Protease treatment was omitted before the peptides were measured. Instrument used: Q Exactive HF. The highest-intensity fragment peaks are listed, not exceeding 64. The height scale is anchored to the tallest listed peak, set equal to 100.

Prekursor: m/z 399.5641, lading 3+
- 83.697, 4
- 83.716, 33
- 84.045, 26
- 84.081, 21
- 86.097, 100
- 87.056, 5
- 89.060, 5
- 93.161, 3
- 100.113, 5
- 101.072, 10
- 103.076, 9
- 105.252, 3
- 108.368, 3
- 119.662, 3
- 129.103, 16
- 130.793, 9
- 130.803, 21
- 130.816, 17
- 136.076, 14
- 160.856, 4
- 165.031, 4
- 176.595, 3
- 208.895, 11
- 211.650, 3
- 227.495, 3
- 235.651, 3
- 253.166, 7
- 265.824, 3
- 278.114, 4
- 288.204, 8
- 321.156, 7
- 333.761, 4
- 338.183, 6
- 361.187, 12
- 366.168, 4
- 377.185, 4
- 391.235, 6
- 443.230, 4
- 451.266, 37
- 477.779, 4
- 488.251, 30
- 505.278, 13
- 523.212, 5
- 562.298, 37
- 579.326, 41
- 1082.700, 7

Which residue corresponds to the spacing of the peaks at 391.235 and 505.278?
The gap equals 114.043 and corresponds to asparagine (N), which has a residue mass of 114.043.

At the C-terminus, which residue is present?
Tyrosine, written Y.

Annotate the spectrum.
ion	m/z
Q-NH3 immonium	84.045
K-NH3 immonium	84.081
L/I immonium	86.097
N immonium	87.056
Q immonium	101.072
Y immonium	136.076
int(YN)	278.114
y2-NH3	321.156
y2	338.183
int(VYN)	377.185
b3	391.235
y3	451.266
b4-NH3	488.251
b4	505.278
y4-NH3	562.298
y4	579.326

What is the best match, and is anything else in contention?
#1 KVYNIQIRY: high, 99%

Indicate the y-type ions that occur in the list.
y2, y3 and y4.